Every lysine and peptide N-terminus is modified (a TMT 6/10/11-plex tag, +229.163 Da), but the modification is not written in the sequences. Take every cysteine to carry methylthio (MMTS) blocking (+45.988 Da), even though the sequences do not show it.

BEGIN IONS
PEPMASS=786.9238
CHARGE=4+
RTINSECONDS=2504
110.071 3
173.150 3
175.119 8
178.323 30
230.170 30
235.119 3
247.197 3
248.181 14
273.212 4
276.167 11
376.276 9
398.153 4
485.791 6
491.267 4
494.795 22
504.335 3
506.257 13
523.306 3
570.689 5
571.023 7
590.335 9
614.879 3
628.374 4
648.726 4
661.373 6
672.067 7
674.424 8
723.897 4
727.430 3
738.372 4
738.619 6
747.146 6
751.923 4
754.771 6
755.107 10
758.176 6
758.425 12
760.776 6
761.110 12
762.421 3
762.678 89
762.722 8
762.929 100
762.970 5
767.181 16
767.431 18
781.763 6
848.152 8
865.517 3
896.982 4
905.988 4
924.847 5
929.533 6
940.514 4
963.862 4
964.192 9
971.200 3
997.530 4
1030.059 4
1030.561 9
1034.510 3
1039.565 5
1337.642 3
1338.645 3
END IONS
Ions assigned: {"175.119": "y1+ +R", "276.167": "y2+ +T", "506.257": "y4+ +TE", "1034.510": "y9+", "494.795": "b5++", "523.306": "b6++ +G", "628.374": "b8++ +PL", "570.689": "b10+++ +PK", "648.726": "b12+++ +PH", "1337.642": "y12-H3PO4+", "1030.059": "y17-H3PO4++", "485.791": "b5-H2O++", "273.212": "a1+", "762.421": "p-H3PO4++++", "110.071": "H immonium", "230.170": "cleaved tag", "571.023": "b10+++ isotope", "1338.645": "y12-H3PO4+ isotope"}
Shortlist:
1) ASKQDGPLPKPHS(ph)VSLNDTETR	0.85
2) ASKQDGPLPKPHSVS(ph)LNDTETR	0.05
Modifications: phosphorylation on S13
Theoretical neutral mass: 3143.6585 Da
Precursor mass error: +2.4 ppm
Bond coverage: 9 of 21
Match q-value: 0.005
Species: Mus musculus
Observed mass: 3143.666 Da

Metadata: The material is from Mus musculus. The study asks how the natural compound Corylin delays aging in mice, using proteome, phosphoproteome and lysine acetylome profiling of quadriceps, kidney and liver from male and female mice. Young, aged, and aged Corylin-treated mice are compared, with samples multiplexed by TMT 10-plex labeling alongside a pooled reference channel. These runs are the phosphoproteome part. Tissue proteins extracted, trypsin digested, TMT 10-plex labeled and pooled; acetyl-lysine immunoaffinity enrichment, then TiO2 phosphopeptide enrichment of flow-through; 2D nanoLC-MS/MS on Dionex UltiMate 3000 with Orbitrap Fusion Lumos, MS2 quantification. The sample: strain: C57BL/6J; material: quadriceps muscle; extract: TiO2 phosphopeptide enrichment (acetyl-lysine flow-through); sex: male; mixed groups: young, aged, aged + Corylin, pooled reference. Proteins were digested with trypsin. For these measurements the instrument was Orbitrap Fusion Lumos.